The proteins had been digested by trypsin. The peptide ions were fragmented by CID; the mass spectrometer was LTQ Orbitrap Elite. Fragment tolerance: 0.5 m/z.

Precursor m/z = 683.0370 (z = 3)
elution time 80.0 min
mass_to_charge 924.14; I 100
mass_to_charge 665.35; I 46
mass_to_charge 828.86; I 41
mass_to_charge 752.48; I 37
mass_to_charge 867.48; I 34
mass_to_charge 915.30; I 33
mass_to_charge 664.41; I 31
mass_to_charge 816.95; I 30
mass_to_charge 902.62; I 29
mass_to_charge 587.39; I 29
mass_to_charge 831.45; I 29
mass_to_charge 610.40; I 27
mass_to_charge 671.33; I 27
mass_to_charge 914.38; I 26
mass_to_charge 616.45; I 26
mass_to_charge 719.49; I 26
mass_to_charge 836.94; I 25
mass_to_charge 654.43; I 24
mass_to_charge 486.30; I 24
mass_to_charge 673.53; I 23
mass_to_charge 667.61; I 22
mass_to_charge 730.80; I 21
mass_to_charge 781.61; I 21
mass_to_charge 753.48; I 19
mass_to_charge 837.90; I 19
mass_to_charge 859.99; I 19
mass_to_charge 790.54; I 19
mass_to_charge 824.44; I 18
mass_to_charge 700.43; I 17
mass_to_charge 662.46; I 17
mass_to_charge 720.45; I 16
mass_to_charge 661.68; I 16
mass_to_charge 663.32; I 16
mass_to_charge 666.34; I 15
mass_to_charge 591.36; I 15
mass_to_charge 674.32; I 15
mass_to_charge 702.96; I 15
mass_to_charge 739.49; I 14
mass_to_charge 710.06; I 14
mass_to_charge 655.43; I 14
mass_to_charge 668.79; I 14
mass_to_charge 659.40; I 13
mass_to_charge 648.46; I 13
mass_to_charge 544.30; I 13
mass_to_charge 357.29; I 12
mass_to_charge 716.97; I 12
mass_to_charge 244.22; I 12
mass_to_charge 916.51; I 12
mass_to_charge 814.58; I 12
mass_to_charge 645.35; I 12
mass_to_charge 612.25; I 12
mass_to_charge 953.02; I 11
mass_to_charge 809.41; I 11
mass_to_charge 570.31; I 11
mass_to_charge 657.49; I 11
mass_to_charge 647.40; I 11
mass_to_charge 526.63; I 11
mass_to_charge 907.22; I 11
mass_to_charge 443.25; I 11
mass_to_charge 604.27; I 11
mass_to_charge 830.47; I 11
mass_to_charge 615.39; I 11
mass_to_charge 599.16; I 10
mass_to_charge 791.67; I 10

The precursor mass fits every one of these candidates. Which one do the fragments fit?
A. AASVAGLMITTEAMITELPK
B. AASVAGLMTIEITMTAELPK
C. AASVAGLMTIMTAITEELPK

Result: A, AASVAGLMITTEAMITELPK.

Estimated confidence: 99%
Marked peaks: {"244.22": "y2+", "357.29": "y3+", "486.30": "y4+", "570.31": "b7+", "587.39": "y5+", "700.43": "y6+", "739.49": "y13++", "781.61": "b16++", "824.44": "y15++", "831.45": "y7+", "859.99": "y16++", "902.62": "b18++ or y8+", "953.02": "y18++"}